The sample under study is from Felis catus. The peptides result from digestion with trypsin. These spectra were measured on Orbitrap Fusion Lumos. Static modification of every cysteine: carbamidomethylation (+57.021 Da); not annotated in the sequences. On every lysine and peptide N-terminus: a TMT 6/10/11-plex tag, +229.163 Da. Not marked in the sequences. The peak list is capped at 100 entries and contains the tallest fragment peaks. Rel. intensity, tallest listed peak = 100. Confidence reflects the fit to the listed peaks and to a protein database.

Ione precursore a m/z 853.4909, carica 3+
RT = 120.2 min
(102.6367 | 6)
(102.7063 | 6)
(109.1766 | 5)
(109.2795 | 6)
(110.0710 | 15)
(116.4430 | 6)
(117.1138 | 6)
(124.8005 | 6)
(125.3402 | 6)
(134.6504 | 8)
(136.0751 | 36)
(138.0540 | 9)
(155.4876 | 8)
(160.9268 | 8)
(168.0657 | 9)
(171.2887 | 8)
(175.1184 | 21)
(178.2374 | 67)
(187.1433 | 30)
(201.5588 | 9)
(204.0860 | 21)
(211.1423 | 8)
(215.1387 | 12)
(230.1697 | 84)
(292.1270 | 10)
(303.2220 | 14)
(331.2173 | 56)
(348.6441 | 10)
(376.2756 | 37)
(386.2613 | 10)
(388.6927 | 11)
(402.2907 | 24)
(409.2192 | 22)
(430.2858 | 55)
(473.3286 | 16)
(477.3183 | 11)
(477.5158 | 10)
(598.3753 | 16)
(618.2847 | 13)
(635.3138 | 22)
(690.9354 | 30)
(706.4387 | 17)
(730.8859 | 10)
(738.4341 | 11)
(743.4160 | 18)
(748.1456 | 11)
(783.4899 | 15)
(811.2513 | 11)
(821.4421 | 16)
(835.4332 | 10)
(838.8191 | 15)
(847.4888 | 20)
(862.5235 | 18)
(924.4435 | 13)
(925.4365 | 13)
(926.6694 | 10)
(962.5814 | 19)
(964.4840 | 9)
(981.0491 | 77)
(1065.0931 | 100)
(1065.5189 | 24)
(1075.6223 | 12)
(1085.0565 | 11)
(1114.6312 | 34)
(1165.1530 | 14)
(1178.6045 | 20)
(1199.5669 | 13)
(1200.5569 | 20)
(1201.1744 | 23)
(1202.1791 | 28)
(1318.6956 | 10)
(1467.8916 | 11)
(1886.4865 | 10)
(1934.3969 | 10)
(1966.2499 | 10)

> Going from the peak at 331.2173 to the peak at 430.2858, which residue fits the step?
Observed difference: 99.0685. Matching residue: valine (V). Residue mass: 99.0684.

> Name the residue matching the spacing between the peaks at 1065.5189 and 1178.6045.
The peaks are 113.0856 apart, matching leucine or isoleucine (L/I) with residue mass 113.0841.

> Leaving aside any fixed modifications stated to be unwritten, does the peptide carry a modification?
No, none.

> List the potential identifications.
TVPAPTNLKITEVTPESFR
Chance of being right: 99%

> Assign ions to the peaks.
* 175.1184 = y1
* 187.1433 = internal-IT-CO
* 215.1387 = internal-IT
* 230.1697 = tag ion
* 303.2220 = a1
* 331.2173 = b1
* 402.2907 = a2
* 409.2192 = y3
* 430.2858 = b2
* 598.3753 = b4
* 618.2847 = y5-NH3
* 635.3138 = y5
* 690.9354 = b9^2+
* 743.4160 = y18^3+
* 783.4899 = internal-PTNLK
* 835.4332 = y7
* 847.4888 = prec-H2O^3+
* 862.5235 = b12^2+
* 962.5814 = b14^2+
* 981.0491 = y15^2+
* 1065.0931 = y17^2+
* 1065.5189 = y9
* 1075.6223 = b16^2+
* 1114.6312 = y18^2+
* 1178.6045 = y10